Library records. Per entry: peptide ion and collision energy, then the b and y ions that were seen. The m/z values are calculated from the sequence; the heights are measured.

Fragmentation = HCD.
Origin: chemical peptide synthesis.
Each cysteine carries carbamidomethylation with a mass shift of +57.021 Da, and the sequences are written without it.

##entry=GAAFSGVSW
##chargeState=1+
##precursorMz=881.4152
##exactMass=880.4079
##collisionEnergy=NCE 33
1) 129.07 | 76 b2
2) 200.10 | 453 b3
3) 205.10 | 211 y1
4) 292.13 | 1000 y2
5) 347.17 | 112 b4
6) 391.20 | 117 y3
7) 434.20 | 98 b5
8) 448.22 | 33 y4
9) 491.22 | 174 b6
10) 535.25 | 32 y5
11) 590.29 | 84 b7
12) 677.33 | 28 b8
13) 682.32 | 8 y6
14) 753.36 | 2 y7

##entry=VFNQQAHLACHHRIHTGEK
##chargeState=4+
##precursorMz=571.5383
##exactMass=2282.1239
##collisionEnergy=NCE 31
1) 147.11 | 91 y1
2) 247.14 | 153 b2
3) 276.16 | 15 y2
4) 286.15 | 11 y5^2
5) 333.18 | 25 y3
6) 434.22 | 60 y4
7) 489.27 | 15 y8^2
8) 532.60 | 26 y13^3
9) 556.28 | 24 y14^3
10) 571.28 | 623 y5
11) 598.97 | 17 y15^3
12) 637.81 | 16 y10^2
13) 641.66 | 68 y16^3
14) 673.33 | 97 y11^2
15) 679.67 | 1000 y17^3
16) 728.69 | 739 y18^3
17) 729.87 | 120 y12^2
18) 798.40 | 174 y13^2
19) 825.40 | 26 b7
20) 833.92 | 209 y14^2
21) 897.95 | 189 y15^2
22) 961.98 | 45 y16^2

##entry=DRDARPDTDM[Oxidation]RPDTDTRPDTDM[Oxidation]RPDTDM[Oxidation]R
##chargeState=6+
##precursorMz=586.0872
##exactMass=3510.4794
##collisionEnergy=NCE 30
1) 175.12 | 28 y1
2) 307.65 | 68 b5^2
3) 322.15 | 440 y2
4) 387.16 | 467 b3
5) 413.69 | 117 b7^2
6) 449.20 | 43 b11^3
7) 464.22 | 96 b8^2
8) 519.90 | 138 b13^3
9) 521.73 | 862 b9^2
10) 527.23 | 433 y8^2
11) 538.23 | 69 y4
12) 553.58 | 60 b14^3
13) 580.25 | 933 y14^3
14) 591.92 | 1000 b15^3
15) 595.25 | 35 b10^2
16) 635.26 | 116 y10^2
17) 652.28 | 91 y16^3
18) 722.97 | 48 y18^3
19) 741.30 | 42 y12^2

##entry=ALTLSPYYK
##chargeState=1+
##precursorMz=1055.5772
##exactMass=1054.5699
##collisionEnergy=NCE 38
1) 147.11 | 263 y1
2) 185.13 | 427 b2
3) 286.18 | 524 b3
4) 310.18 | 1000 y2
5) 473.24 | 237 y3
6) 570.29 | 570 y4
7) 657.32 | 147 y5

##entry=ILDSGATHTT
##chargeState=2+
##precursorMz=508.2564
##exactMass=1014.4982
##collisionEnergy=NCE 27
1) 120.07 | 7 y1
2) 221.11 | 18 y2
3) 227.18 | 418 b2
4) 337.66 | 4 y7^2
5) 342.20 | 116 b3
6) 358.17 | 79 y3
7) 395.17 | 5 y8^2
8) 398.20 | 5 b8^2
9) 429.23 | 23 b4
10) 448.73 | 12 b9^2
11) 451.71 | 29 y9^2
12) 459.22 | 47 y4
13) 486.26 | 6 b5
14) 530.26 | 29 y5
15) 557.29 | 4 b6
16) 587.28 | 107 y6
17) 674.31 | 212 y7
18) 789.34 | 1000 y8
19) 795.40 | 9 b8
20) 896.45 | 3 b9
21) 902.42 | 228 y9

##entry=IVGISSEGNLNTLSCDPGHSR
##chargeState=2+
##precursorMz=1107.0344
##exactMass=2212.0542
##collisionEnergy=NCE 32
1) 175.12 | 61 y1
2) 213.16 | 74 b2
3) 262.15 | 71 y2
4) 270.18 | 178 b3
5) 383.27 | 19 b4
6) 456.23 | 24 y4
7) 470.30 | 24 b5
8) 553.28 | 1000 y5
9) 668.31 | 41 y6
10) 743.39 | 21 b8
11) 828.34 | 45 y7
12) 857.44 | 26 b9
13) 915.37 | 162 y8
14) 915.91 | 26 y17^2
15) 970.52 | 30 b10
16) 1000.96 | 43 y19^2
17) 1028.46 | 68 y9
18) 1129.51 | 100 y10
19) 1243.55 | 110 y11
20) 1356.63 | 68 y12
21) 1527.70 | 98 y14
22) 1656.74 | 30 y15
23) 1830.80 | 42 y17

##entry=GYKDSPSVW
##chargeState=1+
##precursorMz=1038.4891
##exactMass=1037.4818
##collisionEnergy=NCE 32
1) 205.10 | 159 y1
2) 304.17 | 302 y2
3) 464.21 | 363 b4
4) 488.25 | 722 y4
5) 551.25 | 1000 b5
6) 575.28 | 239 y5
7) 648.30 | 209 b6
8) 735.33 | 238 b7
9) 818.40 | 326 y7
10) 834.40 | 981 b8

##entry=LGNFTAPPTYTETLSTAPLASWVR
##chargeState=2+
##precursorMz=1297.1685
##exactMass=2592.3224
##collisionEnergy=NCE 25
1) 175.12 | 226 y1
2) 274.19 | 75 y2
3) 460.27 | 117 y3
4) 547.30 | 234 y4
5) 618.34 | 128 y5
6) 701.36 | 1000 b7
7) 798.41 | 58 b8
8) 828.47 | 825 y7
9) 899.51 | 394 y8
10) 946.99 | 48 y17^2
11) 1000.56 | 180 y9
12) 1062.53 | 166 b10
13) 1087.59 | 450 y10
14) 1163.57 | 98 b11
15) 1200.67 | 128 y11
16) 1292.62 | 93 b12
17) 1301.72 | 154 y12
18) 1430.76 | 134 y13
19) 1506.75 | 148 b14
20) 1531.81 | 228 y14
21) 1694.83 | 96 b16
22) 1694.87 | 96 y15
23) 1765.86 | 71 b17
24) 1892.98 | 657 y17

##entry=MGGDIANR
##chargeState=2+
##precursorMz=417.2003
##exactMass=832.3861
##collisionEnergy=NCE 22
1) 175.12 | 18 y1
2) 189.07 | 164 b2
3) 237.15 | 2 y4^2
4) 246.09 | 43 b3
5) 289.16 | 38 y2
6) 323.17 | 4 y6^2
7) 351.68 | 9 y7^2
8) 360.20 | 222 y3
9) 361.12 | 105 b4
10) 473.28 | 148 y4
11) 474.20 | 42 b5
12) 545.24 | 8 b6
13) 588.31 | 66 y5
14) 645.33 | 328 y6
15) 702.35 | 1000 y7

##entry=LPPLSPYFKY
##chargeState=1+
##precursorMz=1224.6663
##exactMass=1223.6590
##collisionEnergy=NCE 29
1) 211.14 | 211 b2
2) 308.20 | 196 b3
3) 310.18 | 133 y2
4) 421.28 | 68 b4
5) 457.24 | 150 y3
6) 508.31 | 198 b5
7) 605.37 | 34 b6
8) 620.31 | 48 y4
9) 717.36 | 1000 y5
10) 768.43 | 141 b7
11) 804.39 | 288 y6
12) 915.50 | 307 b8
13) 917.48 | 29 y7
14) 1014.53 | 363 y8
15) 1043.59 | 304 b9
16) 1111.58 | 752 y9

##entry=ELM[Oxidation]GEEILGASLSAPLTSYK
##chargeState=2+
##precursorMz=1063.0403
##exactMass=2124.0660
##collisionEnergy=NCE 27
1) 147.11 | 26 y1
2) 243.13 | 24 b2
3) 310.18 | 58 y2
4) 390.17 | 97 b3
5) 397.21 | 118 y3
6) 447.19 | 48 b4
7) 498.26 | 116 y4
8) 576.23 | 185 b5
9) 611.34 | 20 y5
10) 705.28 | 241 b6
11) 708.39 | 660 y6
12) 779.43 | 244 y7
13) 818.36 | 331 b7
14) 866.46 | 346 y8
15) 868.46 | 41 y17^2
16) 931.44 | 202 b8
17) 941.98 | 22 y18^2
18) 979.55 | 175 y9
19) 988.47 | 71 b9
20) 998.52 | 5 y19^2
21) 1059.50 | 128 b10
22) 1066.58 | 437 y10
23) 1137.61 | 214 y11
24) 1146.53 | 40 b11
25) 1194.64 | 1000 y12
26) 1259.62 | 12 b12
27) 1307.72 | 520 y13
28) 1346.65 | 19 b13
29) 1417.69 | 15 b14
30) 1420.80 | 143 y14
31) 1549.85 | 109 y15
32) 1678.89 | 14 y16
33) 1735.91 | 78 y17
34) 1882.95 | 5 y18

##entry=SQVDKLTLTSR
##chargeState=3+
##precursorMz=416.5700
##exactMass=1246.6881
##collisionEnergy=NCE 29
1) 175.12 | 204 y1
2) 216.10 | 542 b2
3) 262.15 | 113 y2
4) 363.20 | 630 y3
5) 409.76 | 266 y7^2
6) 430.19 | 28 b4
7) 467.27 | 192 y8^2
8) 476.28 | 564 y4
9) 516.81 | 266 y9^2
10) 577.33 | 1000 y5
11) 690.41 | 613 y6
12) 818.51 | 123 y7
13) 933.54 | 73 y8

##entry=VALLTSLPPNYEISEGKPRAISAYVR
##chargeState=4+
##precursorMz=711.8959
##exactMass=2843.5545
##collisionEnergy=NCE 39
1) 171.11 | 873 b2
2) 175.12 | 903 y1
3) 284.20 | 569 b3
4) 516.80 | 129 y9^2
5) 609.36 | 399 y11^2
6) 673.88 | 90 y12^2
7) 684.03 | 202 y18^3
8) 716.38 | 1000 y19^3
9) 717.40 | 702 y13^2
10) 773.94 | 319 y14^2
11) 779.44 | 63 y7
12) 838.46 | 365 y15^2
13) 919.99 | 265 y16^2
14) 977.01 | 329 y17^2
15) 1025.54 | 598 y18^2
16) 1074.07 | 418 y19^2